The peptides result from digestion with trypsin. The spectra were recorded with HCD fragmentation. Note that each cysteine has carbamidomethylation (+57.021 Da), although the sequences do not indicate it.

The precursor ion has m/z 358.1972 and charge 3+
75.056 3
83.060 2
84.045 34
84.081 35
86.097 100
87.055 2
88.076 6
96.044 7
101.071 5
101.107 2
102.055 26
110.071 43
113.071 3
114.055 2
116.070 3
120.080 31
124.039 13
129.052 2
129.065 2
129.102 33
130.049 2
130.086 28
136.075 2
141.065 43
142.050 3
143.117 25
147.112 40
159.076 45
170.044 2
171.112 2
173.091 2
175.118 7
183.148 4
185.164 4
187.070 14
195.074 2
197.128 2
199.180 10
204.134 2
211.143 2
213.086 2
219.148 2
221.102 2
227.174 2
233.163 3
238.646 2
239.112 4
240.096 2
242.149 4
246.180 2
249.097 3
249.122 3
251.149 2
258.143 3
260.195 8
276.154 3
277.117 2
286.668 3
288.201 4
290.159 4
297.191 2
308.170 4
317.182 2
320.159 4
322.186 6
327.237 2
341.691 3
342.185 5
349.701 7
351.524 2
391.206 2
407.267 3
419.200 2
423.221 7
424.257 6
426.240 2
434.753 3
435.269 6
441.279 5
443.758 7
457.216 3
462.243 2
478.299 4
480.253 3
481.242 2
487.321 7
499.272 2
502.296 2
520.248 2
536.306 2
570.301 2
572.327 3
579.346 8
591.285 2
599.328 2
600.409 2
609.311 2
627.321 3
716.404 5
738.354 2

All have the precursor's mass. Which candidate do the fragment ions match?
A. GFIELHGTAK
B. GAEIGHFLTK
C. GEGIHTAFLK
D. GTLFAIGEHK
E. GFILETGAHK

C

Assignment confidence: 99%
Peak annotations: immonium E-H2O (84.045) | immonium K-NH3 (84.081) | immonium L/I (86.097) | immonium K (101.107) | immonium E (102.055) | immonium H (110.071) | immonium F (120.080) | y1-H2O (129.102) | y1-NH3 (130.086) | GI-CO internal (143.117) | y1 (147.112) | a2 (159.076) | GI internal (171.112) | TA internal (173.091) | b2 (187.070) | y3++ (204.134) | HT-H2O internal (221.102) | HT internal (239.112) | IH internal (251.149) | y2 (260.195) | GIH internal (308.170) | TAF internal (320.159) | y6-H2O++ (349.701) | y3 (407.267) | y8-H2O++ (434.753) | y8++ (443.758) | HTAF internal (457.216) | y4 (478.299) | y9-H2O++ (499.272) | y5 (579.346) | y6 (716.404)